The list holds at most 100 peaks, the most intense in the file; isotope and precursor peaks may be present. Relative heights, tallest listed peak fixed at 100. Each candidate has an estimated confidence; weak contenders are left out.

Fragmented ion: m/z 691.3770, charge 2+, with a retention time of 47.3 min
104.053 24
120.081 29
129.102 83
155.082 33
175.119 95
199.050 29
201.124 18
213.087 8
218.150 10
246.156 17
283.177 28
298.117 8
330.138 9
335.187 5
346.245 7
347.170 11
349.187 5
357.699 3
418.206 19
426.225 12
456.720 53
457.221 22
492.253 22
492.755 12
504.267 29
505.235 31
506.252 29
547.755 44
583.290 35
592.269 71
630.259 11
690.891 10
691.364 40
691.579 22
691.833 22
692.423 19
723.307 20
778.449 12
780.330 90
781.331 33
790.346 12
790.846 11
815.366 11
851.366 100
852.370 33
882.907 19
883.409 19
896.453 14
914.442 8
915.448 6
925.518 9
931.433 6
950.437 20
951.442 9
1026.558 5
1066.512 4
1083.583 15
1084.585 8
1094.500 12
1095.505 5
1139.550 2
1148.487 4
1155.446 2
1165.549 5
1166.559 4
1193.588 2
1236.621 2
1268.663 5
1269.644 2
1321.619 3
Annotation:
218.150	y2
346.245	y3
778.449	y7
925.518	y8
1026.558	y9
1083.583	y10
1268.663	y12
129.102	y1-H2O
201.124	y2-NH3
120.081	Imm-F
1084.585	y10 M+1
Peptide matches: {"IGQGTFGEVFKAK": "very likely"}
Mods: none; Precursor error: -0.5 ppm; Explained intensity: 14%; Bond coverage: 7 of 12; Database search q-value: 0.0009; Protein: Cyclin-dependent kinase 9 (Cdk9, Q99J95); Species: Mus musculus; Observed mass: 1380.739 Da

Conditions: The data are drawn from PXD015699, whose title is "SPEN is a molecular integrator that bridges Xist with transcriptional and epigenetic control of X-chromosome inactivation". Derived from Mus musculus. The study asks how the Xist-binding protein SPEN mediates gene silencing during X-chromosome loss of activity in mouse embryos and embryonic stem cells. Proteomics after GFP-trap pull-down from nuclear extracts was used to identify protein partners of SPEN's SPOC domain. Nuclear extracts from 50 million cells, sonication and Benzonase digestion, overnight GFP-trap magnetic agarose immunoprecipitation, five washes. Experimental condition: material: nuclear extract; extract: GFP-trap immunoprecipitate. The sample was digested using trypsin. The mass spectrometer used was Q Exactive HF-X, with HCD as the fragmentation method.